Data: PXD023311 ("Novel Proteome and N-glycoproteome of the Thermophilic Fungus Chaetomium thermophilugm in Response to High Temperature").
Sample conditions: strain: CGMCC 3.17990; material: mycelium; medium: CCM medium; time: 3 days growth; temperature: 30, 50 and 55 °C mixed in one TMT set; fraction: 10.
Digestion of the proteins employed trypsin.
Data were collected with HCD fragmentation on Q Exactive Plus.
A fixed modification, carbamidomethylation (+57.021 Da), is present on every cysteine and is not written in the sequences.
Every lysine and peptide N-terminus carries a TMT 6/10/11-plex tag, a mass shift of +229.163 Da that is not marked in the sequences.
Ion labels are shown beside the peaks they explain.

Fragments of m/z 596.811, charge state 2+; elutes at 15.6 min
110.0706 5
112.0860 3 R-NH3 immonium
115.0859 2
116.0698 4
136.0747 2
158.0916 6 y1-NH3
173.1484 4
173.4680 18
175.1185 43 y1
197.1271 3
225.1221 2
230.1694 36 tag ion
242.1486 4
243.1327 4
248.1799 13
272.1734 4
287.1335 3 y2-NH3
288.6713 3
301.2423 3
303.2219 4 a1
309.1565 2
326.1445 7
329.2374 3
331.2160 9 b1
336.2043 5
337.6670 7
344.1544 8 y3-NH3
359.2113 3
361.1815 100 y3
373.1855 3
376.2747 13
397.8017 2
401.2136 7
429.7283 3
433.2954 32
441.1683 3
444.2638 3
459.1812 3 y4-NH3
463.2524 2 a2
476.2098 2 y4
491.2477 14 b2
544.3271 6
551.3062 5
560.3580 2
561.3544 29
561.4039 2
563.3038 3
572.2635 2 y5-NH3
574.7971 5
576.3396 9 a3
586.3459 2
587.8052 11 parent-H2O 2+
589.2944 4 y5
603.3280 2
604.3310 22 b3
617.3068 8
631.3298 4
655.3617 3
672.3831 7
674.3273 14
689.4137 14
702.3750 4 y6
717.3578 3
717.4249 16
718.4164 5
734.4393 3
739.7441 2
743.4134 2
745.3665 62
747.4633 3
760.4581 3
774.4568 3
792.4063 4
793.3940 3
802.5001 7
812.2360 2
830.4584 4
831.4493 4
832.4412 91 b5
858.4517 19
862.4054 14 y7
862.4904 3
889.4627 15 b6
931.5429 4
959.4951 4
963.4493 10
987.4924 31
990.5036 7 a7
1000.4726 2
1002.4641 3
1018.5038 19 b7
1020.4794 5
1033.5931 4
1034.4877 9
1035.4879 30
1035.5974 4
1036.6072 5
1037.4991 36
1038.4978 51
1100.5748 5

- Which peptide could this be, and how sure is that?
  TCILN(deam)GER
Confidence in the match: 0.99

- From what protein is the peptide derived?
  Translocation protein SEC62 (CTHT_0038490, G0S8L3, Chaetomium thermophilum), residues 163 to 170.